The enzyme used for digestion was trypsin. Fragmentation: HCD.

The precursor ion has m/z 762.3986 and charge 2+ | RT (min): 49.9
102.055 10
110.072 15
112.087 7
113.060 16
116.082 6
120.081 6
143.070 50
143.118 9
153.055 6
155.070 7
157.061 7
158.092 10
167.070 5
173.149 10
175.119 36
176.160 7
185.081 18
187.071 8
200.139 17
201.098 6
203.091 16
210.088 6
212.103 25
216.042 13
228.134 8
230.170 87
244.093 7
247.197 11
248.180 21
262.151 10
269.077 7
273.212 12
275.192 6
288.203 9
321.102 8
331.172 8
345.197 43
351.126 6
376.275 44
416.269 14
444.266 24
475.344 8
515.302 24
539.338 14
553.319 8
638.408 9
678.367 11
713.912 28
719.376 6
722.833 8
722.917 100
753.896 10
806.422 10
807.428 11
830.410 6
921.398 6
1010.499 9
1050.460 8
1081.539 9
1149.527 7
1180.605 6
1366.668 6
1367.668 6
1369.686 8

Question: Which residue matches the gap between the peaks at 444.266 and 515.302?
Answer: Subtraction gives 71.036, which matches the residue mass of alanine (A) (71.037).

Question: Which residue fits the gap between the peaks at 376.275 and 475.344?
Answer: The difference is 99.069, which corresponds to valine (V), residue mass 99.068.

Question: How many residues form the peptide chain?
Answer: The peptide has 8 residues.

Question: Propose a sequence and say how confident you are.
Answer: (tmt)-DVAYQY(ph)VK(tmt)
Match confidence: 95%

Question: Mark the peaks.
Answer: imm Y(ph) at 216.042; tag ion at 230.170; b1 at 345.197; y1 at 376.275; a2 at 416.269; b2 at 444.266; y2 at 475.344; b3 at 515.302; b4 at 678.367; b5 at 806.422

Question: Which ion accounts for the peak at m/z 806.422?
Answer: Peak at m/z 806.422, assigned b5: the first 5 residues (DVAYQ), charge 1+.